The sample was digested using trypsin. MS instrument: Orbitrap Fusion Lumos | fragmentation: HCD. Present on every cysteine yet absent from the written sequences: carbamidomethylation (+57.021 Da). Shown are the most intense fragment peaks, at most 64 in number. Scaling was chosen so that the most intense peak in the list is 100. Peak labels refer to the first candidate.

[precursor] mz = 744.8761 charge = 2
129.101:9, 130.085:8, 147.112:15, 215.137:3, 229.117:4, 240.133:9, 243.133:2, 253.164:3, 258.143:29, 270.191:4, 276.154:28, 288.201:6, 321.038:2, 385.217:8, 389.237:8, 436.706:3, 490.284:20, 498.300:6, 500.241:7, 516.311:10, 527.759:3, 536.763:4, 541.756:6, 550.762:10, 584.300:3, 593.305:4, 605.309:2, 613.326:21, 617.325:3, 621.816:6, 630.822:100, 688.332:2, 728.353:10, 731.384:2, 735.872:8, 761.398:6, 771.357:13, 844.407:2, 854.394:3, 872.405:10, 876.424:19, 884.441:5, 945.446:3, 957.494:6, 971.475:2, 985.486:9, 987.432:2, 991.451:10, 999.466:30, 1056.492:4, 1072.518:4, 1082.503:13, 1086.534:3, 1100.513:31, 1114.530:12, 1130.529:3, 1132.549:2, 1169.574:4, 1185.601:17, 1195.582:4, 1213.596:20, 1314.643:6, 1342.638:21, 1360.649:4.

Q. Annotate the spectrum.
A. 129.101: y1-18, 130.085: y1-17, 147.112: y1, 215.137: int TI, 229.117: b2, 243.133: int IE, 258.143: y2-18, 270.191: int LR, 276.154: y2, 385.217: int DLR, 389.237: y3, 490.284: y4, 498.300: b4, 500.241: b8^2, 541.756: b9-18^2, 550.762: b9^2, 605.309: y5, 613.326: b5, 621.816: y10-18^2, 630.822: y10^2, 688.332: y11^2, 728.353: b6, 735.872: parent-18^2, 761.398: y6, 876.424: y7, 884.441: b7, 971.475: a8, 991.451: y8, 999.466: b8, 1072.518: a9, 1082.503: b9-18, 1100.513: b9, 1130.529: y9-17, 1185.601: a10, 1195.582: b10-18, 1213.596: b10, 1314.643: a11, 1342.638: b11

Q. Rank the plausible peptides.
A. LDLRDDK(fo)DTIEK
Probability: 90%

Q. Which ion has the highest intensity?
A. Peak m/z 630.822 -> y10^2: the last 10 residues (LRDDKDTIEK), charge 2+.

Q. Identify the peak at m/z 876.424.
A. Ion: y7. m/z: 876.424. Corresponds to the last 7 residues (DKDTIEK), charge 1+.

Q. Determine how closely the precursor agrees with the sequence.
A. The calculated m/z comes out at 744.8807, for an error of -6.1 ppm.

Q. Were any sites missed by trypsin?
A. Uncut after R4; total 1.